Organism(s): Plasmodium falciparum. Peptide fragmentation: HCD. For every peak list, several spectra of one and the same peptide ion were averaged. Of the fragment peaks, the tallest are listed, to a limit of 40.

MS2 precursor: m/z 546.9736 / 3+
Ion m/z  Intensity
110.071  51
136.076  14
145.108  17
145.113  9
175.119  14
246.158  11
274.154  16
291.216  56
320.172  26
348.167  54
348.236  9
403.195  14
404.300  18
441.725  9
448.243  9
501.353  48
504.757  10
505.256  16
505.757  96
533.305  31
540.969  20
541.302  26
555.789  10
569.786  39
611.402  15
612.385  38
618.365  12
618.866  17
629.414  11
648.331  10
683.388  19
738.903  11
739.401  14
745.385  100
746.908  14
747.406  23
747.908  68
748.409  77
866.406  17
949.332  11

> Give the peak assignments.
m/z 291.22: y1
m/z 404.30: y2
m/z 501.35: y3
m/z 629.41: y4
m/z 618.87: y8^2+
m/z 683.39: y9^2+
m/z 274.15: b1
m/z 403.20: b2
m/z 448.24: b5^2+
m/z 505.76: b6^2+
m/z 569.79: b7^2+
m/z 611.40: y4-H2O
m/z 612.39: y4-NH3
m/z 246.16: a1
m/z 540.97: prec-H2O^3+
m/z 541.30: prec-NH3^3+
m/z 136.08: Y immonium
m/z 145.11: cleaved tag

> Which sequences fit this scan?
1. [+144.1021]-EEYGK[+144.1021]DQPLK[+144.1021]: 99%

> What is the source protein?
Adenosylhomocysteinase (PFE1050w, P50250), residues 36 to 45.

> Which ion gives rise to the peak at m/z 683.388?
m/z 683.388, ion y9^2+, the last 9 residues (EYGKDQPLK), charge 2+.